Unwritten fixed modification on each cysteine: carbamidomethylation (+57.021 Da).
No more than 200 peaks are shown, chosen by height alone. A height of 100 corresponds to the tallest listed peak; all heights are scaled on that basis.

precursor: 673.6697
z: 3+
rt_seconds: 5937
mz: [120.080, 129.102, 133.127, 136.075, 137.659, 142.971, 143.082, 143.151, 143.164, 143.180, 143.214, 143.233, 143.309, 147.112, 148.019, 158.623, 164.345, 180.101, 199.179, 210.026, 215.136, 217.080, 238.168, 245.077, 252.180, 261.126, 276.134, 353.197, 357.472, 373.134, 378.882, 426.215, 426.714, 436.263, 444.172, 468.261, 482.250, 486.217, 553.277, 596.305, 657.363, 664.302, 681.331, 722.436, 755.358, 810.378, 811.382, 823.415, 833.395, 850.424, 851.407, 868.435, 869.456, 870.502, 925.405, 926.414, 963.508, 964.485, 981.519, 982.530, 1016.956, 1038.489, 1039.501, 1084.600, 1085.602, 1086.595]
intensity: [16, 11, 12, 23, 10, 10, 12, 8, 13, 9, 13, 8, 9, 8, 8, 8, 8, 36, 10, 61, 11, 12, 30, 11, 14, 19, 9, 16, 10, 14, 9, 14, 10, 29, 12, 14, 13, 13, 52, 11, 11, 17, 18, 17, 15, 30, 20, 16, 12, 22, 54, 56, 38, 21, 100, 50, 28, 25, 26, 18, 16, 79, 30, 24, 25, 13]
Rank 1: QDTK(+4)YDLILDEQAEDSK(+4)
Confidence: near certain
Calculated monoisotopic mass: 2017.9932 Da; Source protein: Peptidyl-prolyl cis-trans isomerase-like 4 (PPIL4, Q8WUA2); Location: 359-375; Observed mass: 2017.987 Da; Order not fixed by the main ion series: Q1-D6, A13-E14, S16-K17
Identified fragments:
133.13  y1-H2O
136.08  immonium Y
217.08  DT internal
238.17  y2
245.08  DE internal
353.20  y3
373.13  DEQ internal
444.17  DEQA internal
486.22  LDEQ internal
553.28  y5
664.30  y6-NH3
681.33  y6
755.36  b6
810.38  y7
811.38  y7+i
850.42  b7-H2O
851.41  b7-NH3
868.44  b7
925.41  y8
926.41  y8+i
963.51  b8-H2O
964.49  b8-NH3
981.52  b8
982.53  b8+i
1038.49  y9
1039.50  y9+i

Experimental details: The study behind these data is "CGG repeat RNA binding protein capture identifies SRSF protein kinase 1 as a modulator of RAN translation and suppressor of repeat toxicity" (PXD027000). Taxonomy: Homo sapiens. Sample conditions: strain: HEK293T; material: cells; extract: FLAG pull-down of PP7-tagged RNA. Proteins were cut into peptides with trypsin. Precursors were fragmented using HCD; instrument: Orbitrap Fusion.